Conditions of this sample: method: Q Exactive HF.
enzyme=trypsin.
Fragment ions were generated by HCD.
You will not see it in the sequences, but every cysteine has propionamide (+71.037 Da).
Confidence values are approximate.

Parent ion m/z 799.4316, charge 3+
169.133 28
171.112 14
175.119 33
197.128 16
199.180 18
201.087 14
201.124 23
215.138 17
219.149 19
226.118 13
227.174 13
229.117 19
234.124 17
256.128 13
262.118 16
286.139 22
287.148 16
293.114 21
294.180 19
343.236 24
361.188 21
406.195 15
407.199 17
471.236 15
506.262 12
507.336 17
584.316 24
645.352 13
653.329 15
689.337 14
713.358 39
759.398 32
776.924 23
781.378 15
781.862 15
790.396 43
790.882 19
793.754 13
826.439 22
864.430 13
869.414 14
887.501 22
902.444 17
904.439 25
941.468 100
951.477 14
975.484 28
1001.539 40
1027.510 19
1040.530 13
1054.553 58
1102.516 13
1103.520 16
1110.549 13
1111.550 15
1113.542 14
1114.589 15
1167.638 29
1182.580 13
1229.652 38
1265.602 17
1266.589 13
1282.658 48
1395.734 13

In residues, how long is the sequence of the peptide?
Peptide length = 21 residues.

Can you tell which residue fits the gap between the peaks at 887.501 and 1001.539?
The step is 114.038; asparagine (N) has residue mass 114.043 and matches it.

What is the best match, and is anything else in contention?
RLEGQEIDLIDLNKNSTNPVK
Confidence: high, 99%

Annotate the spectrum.
169.133 (int(PV-CO)); 197.128 (int(PV)); 199.180 (int(LI-CO)); 201.124 (int(ID-CO)); 227.174 (int(LI)); 229.117 (int(ID)); 343.236 (y3); 471.236 (b8^2); 584.316 (b5); 645.352 (y6); 713.358 (b6); 759.398 (y7); 776.924 (y14-H2O^2); 793.754 (p-NH3^3); 826.439 (b7); 887.501 (y8); 941.468 (b8); 1001.539 (y9); 1027.510 (b18^2); 1054.553 (b9); 1167.638 (b10); 1229.652 (y11); 1282.658 (b11); 1395.734 (b12)

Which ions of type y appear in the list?
y3, y6, y7, y8, y9 and y11.

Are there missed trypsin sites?
2 found, after R1 and K14.

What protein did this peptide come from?
Putative septum site-determining protein MinD (minD, A0A891ZP73, Phaeocystis globosa), residues 237 to 257.

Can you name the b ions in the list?
b5, b6, b7, b8, b9, b10, b11, b12 and b18.